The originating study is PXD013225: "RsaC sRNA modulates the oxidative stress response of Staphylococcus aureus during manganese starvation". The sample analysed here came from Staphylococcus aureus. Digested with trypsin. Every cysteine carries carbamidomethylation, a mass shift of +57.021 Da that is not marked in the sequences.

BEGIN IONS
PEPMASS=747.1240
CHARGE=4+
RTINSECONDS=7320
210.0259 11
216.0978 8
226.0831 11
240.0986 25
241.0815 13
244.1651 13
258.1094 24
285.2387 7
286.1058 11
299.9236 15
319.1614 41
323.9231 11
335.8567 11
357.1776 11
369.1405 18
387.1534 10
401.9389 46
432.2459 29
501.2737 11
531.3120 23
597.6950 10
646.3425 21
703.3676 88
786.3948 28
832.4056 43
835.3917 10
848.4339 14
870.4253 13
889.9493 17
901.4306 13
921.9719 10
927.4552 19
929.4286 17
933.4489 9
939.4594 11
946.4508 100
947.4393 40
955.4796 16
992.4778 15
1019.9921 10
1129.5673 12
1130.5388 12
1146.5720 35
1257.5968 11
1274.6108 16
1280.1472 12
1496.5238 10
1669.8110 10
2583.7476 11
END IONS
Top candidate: AVEQEENDAKKDQLLQSLNEGDVIDGK, strong
Molecular formula: C124H205N35O50
Monoisotopic mass: 2984.4575 Da
Precursor error: +3.2 ppm
Backbone bonds with an ion: 9 of 26
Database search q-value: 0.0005
Measured neutral mass: 2984.467 Da
Residues whose order the peaks leave open: A1-L15, S17-L18, D25-K27
Matched peaks:
  216.0978 int(QS)
  240.0986 int(EQ-H2O)
  258.1094 int(EQ)
  319.1614 y3
  357.1776 int(VEQ)
  369.1405 int(EQE-H2O)
  387.1534 int(EQE)
  432.2459 y4
  531.3120 y5
  646.3425 y6
  703.3676 y7
  832.4056 y8
  929.4286 y9-NH3
  946.4508 y9
  1146.5720 y11
  1257.5968 y12-NH3
  1274.6108 y12